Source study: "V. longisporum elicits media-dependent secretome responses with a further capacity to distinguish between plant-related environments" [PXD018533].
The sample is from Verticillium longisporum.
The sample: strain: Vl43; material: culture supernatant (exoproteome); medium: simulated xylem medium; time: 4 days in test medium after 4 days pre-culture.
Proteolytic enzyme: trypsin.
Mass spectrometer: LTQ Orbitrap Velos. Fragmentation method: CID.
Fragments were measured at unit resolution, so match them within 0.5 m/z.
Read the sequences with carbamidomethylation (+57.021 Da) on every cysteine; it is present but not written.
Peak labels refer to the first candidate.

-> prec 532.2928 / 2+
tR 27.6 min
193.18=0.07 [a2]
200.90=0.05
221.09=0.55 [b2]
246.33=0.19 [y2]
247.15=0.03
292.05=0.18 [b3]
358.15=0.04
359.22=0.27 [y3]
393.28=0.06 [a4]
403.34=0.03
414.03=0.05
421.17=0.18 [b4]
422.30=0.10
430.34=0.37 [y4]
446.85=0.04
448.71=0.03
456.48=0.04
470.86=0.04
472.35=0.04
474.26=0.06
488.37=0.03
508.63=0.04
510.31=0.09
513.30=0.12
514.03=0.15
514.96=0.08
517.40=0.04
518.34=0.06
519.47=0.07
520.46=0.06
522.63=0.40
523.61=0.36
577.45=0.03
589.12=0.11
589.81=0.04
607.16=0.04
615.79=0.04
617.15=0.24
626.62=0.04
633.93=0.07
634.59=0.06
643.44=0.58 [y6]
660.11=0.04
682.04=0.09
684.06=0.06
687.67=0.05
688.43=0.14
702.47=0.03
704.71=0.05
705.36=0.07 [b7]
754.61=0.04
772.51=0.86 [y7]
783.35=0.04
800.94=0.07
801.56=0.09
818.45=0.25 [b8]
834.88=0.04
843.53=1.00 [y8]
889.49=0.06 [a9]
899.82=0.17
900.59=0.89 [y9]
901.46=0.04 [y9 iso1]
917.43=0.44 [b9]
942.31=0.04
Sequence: YGAENVALVK
P(correct): 0.99
Runners-up: none
Mods: none | Elemental formula: C48H78N12O15 | Precursor error: +0.1 ppm | Intensity explained: 62% | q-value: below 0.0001 | Observed mass: 1062.571 Da | Stretches of unproven order: N5-V6